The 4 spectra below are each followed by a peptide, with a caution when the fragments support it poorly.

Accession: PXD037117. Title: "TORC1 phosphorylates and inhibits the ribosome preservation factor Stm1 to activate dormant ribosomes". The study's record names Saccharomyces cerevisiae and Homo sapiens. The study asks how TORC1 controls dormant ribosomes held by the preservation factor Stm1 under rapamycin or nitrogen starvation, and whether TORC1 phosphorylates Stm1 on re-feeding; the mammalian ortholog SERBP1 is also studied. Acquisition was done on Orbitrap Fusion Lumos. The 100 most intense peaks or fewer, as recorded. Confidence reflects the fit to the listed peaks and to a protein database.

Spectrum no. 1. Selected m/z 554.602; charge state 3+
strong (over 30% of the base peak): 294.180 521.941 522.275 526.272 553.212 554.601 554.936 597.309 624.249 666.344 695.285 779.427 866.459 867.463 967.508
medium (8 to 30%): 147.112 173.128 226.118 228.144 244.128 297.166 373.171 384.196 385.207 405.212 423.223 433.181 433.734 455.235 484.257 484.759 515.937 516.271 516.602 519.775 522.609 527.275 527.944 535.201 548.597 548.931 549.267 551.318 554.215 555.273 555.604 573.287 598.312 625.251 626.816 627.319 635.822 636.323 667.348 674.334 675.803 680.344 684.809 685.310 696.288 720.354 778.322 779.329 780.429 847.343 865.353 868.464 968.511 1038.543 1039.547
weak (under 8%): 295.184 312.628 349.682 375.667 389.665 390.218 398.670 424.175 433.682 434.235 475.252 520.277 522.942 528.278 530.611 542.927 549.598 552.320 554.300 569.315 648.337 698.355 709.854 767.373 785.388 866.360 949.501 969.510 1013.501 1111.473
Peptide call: RAS[+79.9663]SAAATSIDKEFK
Probability: 90%
Lower-ranked matches: RASS[+79.9663]AAATSIDKEFK, 10%
Intensity explained: 86%
Fragment assignments, assuming the first:
- y1, 147.112
- b2, 228.144
- int. DK, 244.128
- y2, 294.180
- y2 isotope, 295.184
- b3-H3PO4, 297.166
- b6 2+, 312.628
- b8-H3PO4 2+, 349.682
- int. DKE, 373.171
- b4-H3PO4, 384.196
- b8-H2O 2+, 389.665
- y6 2+, 390.218
- b8 2+, 398.670
- y3-H2O, 405.212
- y3, 423.223
- b9-H2O 2+, 433.181
- b9-H2O 2+ isotope, 433.682
- y7 2+, 433.734
- y7 2+ isotope, 434.235
- b5-H3PO4, 455.235
- y8-H2O 2+, 475.252
- y8 2+, 484.257
- y8 2+ isotope, 484.759
- y9 2+, 519.775
- y9 2+ isotope, 520.277
- p-H3PO4 3+, 521.941
- p-H3PO4 3+ isotope, 522.275
- p-H3PO4 3+ 2nd isotope, 522.609
- p-H3PO4 3+ 3rd isotope, 522.942
- b6-H3PO4, 526.272
- b6-H3PO4 isotope, 527.275
- b6-H3PO4 2nd isotope, 528.278
- b5-H2O, 535.201
- p-H2O 3+, 548.597
- p-H2O 3+ isotope, 548.931
- p-H2O 3+ 2nd isotope, 549.267
- p-H2O 3+ 3rd isotope, 549.598
- y4, 551.318
- y4 isotope, 552.320
- p 3+, 554.601
- p 3+ isotope, 554.936
- p 3+ 2nd isotope, 555.273
- p 3+ 3rd isotope, 555.604
- b7-H3PO4, 597.309
- b7-H3PO4 isotope, 598.312
- b6, 624.249
- b6 isotope, 625.251
- b13-H3PO4 2+, 635.822
- b13-H3PO4 2+ isotope, 636.323
- y5-H2O, 648.337
- y5, 666.344
- y5 isotope, 667.348
- b13-H2O 2+, 675.803
- b13 2+, 684.809
- b13 2+ isotope, 685.310
- b7, 695.285
- b7 isotope, 696.288
- b8-H3PO4, 698.355
- b8-H2O, 778.322
- b8-H2O isotope, 779.329
- y6, 779.427
- y6 isotope, 780.429
- b9-H3PO4, 785.388
- b9-H2O, 865.353
- b9-H2O isotope, 866.360
- y7, 866.459
- y7 isotope, 867.463
- y7 2nd isotope, 868.464
- y8-H2O, 949.501
- y8, 967.508
- y8 isotope, 968.511
- y8 2nd isotope, 969.510
- b11-H3PO4, 1013.501
- y9, 1038.543
- y9 isotope, 1039.547
- b11, 1111.473

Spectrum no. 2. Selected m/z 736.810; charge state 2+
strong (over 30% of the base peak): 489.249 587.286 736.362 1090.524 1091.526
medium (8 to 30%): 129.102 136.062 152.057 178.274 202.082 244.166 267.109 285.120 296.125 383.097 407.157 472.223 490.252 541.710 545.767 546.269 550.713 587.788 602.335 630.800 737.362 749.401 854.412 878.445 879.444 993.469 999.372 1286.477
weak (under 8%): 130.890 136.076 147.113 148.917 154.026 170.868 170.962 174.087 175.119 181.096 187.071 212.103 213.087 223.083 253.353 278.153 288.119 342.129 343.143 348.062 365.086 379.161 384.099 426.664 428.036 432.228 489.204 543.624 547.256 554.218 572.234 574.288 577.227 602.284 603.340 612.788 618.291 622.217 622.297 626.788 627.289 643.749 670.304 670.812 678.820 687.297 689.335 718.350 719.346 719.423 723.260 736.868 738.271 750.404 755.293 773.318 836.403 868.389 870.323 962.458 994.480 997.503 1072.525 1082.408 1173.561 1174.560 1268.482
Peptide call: NST[+79.9663]PDEFLPNMK
Probability: 95%
Intensity explained: 55%
Fragment assignments:
- y1-H2O, 129.102
- y1, 147.113
- a2, 174.087
- b2, 202.082
- int. PN, 212.103
- int. PD, 213.087
- y2, 278.153
- b3-H3PO4, 285.120
- int. PDE, 342.129
- int. PNM, 343.143
- b3-H2O, 365.086
- b3, 383.097
- b3 isotope, 384.099
- y4-NH3, 472.223
- int. PDEF, 489.204
- y4, 489.249
- y4 isotope, 490.252
- y9 2+, 545.767
- y9 2+ isotope, 546.269
- y10-H3PO4 2+, 587.286
- y10-H3PO4 2+ isotope, 587.788
- int. PDEFL, 602.284
- y5, 602.335
- y5 isotope, 603.340
- y11-H3PO4 2+, 630.800
- y6, 749.401
- y6 isotope, 750.404
- b7-H3PO4, 773.318
- y7, 878.445
- y7 isotope, 879.444
- y8, 993.469
- y8 isotope, 994.480
- y9, 1090.524
- y9 isotope, 1091.526
- y10-H3PO4, 1173.561
- y10-H3PO4 isotope, 1174.560

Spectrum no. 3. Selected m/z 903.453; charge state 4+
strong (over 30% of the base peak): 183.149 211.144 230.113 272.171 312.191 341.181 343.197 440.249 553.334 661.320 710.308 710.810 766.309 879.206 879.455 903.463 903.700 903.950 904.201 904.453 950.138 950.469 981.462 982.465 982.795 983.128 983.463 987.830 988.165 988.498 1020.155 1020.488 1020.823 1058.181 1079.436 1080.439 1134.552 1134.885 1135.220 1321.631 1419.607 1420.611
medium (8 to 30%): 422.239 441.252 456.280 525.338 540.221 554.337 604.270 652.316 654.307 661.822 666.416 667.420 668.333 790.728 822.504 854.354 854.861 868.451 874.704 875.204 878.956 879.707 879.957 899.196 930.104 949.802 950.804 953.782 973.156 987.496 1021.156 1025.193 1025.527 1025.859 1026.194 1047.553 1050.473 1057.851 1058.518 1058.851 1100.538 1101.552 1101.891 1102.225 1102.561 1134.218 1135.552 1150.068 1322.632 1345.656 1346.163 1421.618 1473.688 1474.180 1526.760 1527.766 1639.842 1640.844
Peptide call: unidentified

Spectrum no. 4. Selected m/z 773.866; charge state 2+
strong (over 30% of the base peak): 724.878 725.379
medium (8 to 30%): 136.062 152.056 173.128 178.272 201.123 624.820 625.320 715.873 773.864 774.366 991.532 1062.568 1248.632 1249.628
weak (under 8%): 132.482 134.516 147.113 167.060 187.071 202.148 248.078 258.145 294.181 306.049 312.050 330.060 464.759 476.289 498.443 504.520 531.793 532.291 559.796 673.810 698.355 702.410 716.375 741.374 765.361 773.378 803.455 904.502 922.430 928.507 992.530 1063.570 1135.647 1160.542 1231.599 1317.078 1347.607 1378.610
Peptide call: SIGEASTGNRLS[+79.9663]FK
Probability: 95%
Intensity explained: 69%
Fragment assignments:
- y1, 147.113
- a2, 173.128
- int. GE, 187.071
- b2, 201.123
- b3, 258.145
- y2, 294.181
- y4-H3PO4, 476.289
- y10-H3PO4 2+, 531.793
- y10-H3PO4 2+ isotope, 532.291
- y12-H3PO4 2+, 624.820
- y12-H3PO4 2+ isotope, 625.320
- y12 2+, 673.810
- p-H3PO4 2+, 724.878
- p-H3PO4 2+ isotope, 725.379
- p 2+, 773.864
- p 2+ isotope, 774.366
- y7-H3PO4, 803.455
- y8-H3PO4, 904.502
- y9-H3PO4, 991.532
- y9-H3PO4 isotope, 992.530
- y10-H3PO4, 1062.568
- y10-H3PO4 isotope, 1063.570
- y10, 1160.542
- y12-H3PO4, 1248.632
- y12-H3PO4 isotope, 1249.628